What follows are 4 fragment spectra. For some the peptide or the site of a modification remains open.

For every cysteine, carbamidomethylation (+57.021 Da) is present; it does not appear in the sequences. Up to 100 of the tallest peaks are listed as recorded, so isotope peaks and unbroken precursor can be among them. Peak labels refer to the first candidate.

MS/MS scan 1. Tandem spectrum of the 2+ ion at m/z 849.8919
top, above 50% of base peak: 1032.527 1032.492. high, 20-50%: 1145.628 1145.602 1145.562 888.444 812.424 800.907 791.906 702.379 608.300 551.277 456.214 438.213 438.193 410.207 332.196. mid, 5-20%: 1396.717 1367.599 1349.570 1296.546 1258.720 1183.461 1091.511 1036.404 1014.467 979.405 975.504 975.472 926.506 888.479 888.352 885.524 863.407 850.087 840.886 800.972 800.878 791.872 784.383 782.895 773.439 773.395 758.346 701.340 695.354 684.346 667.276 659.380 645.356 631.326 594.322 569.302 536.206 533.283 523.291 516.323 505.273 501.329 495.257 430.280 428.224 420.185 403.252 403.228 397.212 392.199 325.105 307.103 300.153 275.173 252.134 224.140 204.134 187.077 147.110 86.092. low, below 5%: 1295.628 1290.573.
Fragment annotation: 204.134: y2+, 275.173: y3+, 332.196: y4+, 403.228: y5+, 516.323: y6+, 645.356: y7+, 702.379: y8+, 888.444: y10+, 975.472: y11+, 1032.492: y12+, 1145.562: y13+, 667.276: b6+, 1183.461: b12+, 1296.546: b13+, 1367.599: b14+, 1014.467: y12-H2O+, 456.214: b5-H3PO4+, 569.302: b6-H3PO4+, 1036.404: b11-H2O+, 1349.570: b14-H2O+, 800.907: precursor-H3PO4++, 840.886: precursor-H2O++
Peptide matches:
- EGSS[Phospho]LLGSDAGELAGAGK | 80%
- EGS[Phospho]SLLGSDAGELAGAGK | 20%
Too few site-determining ions to place the modification firmly.

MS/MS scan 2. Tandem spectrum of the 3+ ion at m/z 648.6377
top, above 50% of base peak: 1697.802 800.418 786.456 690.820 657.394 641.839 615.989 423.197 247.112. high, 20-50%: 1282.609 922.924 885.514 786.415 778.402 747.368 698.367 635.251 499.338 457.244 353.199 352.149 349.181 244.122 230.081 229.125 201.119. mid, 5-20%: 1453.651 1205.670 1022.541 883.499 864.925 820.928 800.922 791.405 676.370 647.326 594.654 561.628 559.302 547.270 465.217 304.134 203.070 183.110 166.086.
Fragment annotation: 559.302: y5+, 883.499: y8+, 690.820: y13++, 747.368: y14++, 1697.802: y16+, 922.924: y17++, 247.112: b2+, 304.134: b3+, 166.086: y3-H2O++, 641.839: y13-H3PO4++, 698.367: y14-H3PO4++, 800.418: y16-H3PO4++, 615.989: precursor-H3PO4+++, 465.217: internal M[Oxidation]GFI, 800.922: y16-H3PO4++ isotope
Peptide matches:
- VM[Oxidation]GFIGGTS[Phospho]DRPAPISDK | 50%
- VM[Oxidation]GFIGGT[Phospho]SDRPAPISDK | 40%
Too few site-determining ions to place the modification firmly.

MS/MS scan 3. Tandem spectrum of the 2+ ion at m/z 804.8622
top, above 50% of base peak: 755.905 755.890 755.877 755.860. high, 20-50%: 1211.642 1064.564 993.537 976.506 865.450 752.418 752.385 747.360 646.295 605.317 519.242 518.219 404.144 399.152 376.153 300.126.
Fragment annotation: 605.317: y5+, 752.385: y6+, 865.450: y7+, 993.537: y8+, 1064.564: y9+, 1211.642: y10+, 976.506: y8-NH3+, 300.126: b3-H3PO4+, 518.219: b5-H3PO4+, 646.295: b6-H3PO4+, 755.877: precursor-H3PO4++
Peptide matches:
- T[Phospho]ESFAQLFEESLK | 70%
- TES[Phospho]FAQLFEESLK | 25%
Too few site-determining ions to place the modification firmly.

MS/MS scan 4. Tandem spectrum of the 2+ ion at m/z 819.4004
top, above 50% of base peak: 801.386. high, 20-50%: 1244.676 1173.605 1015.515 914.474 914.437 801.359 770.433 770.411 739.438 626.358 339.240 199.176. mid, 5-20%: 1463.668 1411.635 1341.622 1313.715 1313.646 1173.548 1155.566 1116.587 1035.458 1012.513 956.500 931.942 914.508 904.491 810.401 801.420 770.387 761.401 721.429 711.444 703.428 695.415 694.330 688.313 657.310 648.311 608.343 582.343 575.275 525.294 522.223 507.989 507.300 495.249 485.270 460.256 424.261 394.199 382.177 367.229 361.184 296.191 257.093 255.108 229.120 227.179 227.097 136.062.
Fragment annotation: 361.184: y3+, 460.256: y4+, 575.275: y5+, 801.386: y7+, 914.474: y8+, 1015.515: y9+, 1173.605: y11+, 1411.635: y13+, 227.179: b2+, 522.223: b5+, 1463.668: b14+, 1155.566: y11-H2O+, 1313.646: y13-H3PO4+, 657.310: y13-H3PO4++, 296.191: b3-H3PO4+, 367.229: b4-H3PO4+, 424.261: b5-H3PO4+, 525.294: b6-H3PO4+, 626.358: b7-H3PO4+, 739.438: b8-H3PO4+, 770.411: precursor-H3PO4++, 810.401: precursor-H2O++
Peptide matches:
- LIS[Phospho]AGTTLPEDVADR | 98%

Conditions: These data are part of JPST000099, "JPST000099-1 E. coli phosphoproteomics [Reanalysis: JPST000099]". Biological source: Escherichia coli. Digested with trypsin. The instrument was TripleTOF 5600.